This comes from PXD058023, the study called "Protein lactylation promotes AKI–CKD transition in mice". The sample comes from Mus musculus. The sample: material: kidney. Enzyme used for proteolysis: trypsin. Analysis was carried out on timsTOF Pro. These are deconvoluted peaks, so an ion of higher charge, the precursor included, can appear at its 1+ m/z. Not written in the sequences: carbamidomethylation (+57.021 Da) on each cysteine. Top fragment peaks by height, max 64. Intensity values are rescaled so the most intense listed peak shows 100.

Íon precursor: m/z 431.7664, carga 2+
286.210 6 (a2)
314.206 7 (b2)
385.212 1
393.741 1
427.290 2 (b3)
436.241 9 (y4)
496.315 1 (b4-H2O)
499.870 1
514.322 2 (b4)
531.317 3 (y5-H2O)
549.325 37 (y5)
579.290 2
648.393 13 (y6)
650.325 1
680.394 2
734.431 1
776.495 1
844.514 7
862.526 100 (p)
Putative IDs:
1. K[hydroxyisobutyryl]VISTTK (0.80)
2. K[hydroxyisobutyryl]VLSTTK (0.10)
I/L variants: identical fragment masses.